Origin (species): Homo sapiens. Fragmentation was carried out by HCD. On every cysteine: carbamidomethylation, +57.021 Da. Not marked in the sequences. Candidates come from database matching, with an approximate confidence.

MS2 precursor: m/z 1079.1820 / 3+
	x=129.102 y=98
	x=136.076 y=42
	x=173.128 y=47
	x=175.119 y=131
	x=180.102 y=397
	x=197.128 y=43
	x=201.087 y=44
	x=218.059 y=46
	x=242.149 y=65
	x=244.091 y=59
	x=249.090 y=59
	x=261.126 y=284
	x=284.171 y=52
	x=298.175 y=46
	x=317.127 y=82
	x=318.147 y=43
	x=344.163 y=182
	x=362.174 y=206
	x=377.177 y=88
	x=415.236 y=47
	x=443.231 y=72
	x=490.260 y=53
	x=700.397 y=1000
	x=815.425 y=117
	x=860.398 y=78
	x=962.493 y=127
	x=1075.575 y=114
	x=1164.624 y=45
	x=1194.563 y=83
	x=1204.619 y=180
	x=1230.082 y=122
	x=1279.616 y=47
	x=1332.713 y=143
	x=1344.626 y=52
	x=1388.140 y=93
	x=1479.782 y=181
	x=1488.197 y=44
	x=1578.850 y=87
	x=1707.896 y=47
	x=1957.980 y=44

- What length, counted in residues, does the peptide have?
  28 residues in total.

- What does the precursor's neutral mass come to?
  The value is 3234.524 Da, the product of (m/z − 1.00728) and 3.

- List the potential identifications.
  IM[+15.9949]TVGCVAGDEESYEVFKELFDPIISDR
Chance of being right: 99%

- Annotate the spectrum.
  Y immonium at 136.076 | y1 at 175.119 | b2-CH4SO at 197.128 | int(GC) at 218.059 | int(AGD) at 244.091 | int(M[+15.9949]T) at 249.090 | b2 at 261.126 | b3-CH4SO at 298.175 | int(VGC) at 317.127 | b3-H2O at 344.163 | b3 at 362.174 | y3 at 377.177 | b4-H2O at 443.231 | y4 at 490.260 | y6 at 700.397 | y7 at 815.425 | y8 at 962.493 | y9 at 1075.575 | y20^2+ at 1194.563 | y10 at 1204.619 | y21^2+ at 1230.082 | y22^2+ at 1279.616 | y11 at 1332.713 | y24^2+ at 1388.140 | y12 at 1479.782 | y26^2+ at 1488.197 | y13 at 1578.850 | y14 at 1707.896 | y16 at 1957.980

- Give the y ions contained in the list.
  y1, y3, y4, y6, y7, y8, y9, y10, y11, y12, y13, y14, y16, y20, y21, y22, y24 and y26.